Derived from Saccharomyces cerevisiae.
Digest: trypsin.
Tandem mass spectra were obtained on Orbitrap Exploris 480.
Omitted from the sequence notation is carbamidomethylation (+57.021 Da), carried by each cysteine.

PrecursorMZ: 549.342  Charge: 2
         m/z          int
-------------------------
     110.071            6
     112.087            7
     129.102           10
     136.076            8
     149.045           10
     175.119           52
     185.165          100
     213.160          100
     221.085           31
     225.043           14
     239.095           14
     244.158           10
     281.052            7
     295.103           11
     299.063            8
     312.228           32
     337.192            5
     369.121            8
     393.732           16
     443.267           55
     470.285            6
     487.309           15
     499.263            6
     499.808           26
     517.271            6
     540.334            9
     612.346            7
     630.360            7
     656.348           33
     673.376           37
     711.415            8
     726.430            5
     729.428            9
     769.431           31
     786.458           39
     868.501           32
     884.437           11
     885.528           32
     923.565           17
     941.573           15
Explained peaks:
y1 175.119
y4 487.309
y6 673.376
y6++ 337.192
y7 786.458
y7++ 393.732
y8 885.528
y8++ 443.267
y9++ 499.808
b2 213.160
b3 312.228
b9 923.565
y4-NH3 470.285
y6-NH3 656.348
y7-NH3 769.431
y8-NH3 868.501
a2 185.165
precursor-H2O++ 540.334
imm(R-NH3) 112.087
Candidate sequences:
1. VIVLGEGVRR	99%
Modified residues: none; Monoisotopic mass: 1096.6717 Da; Bonds covered: 6 of 9; Source protein: DNA replication licensing factor MCM4 (MCM4, P30665); Residues: 916-925; Protein's organism: Saccharomyces cerevisiae; Precursor neutral mass: 1096.669 Da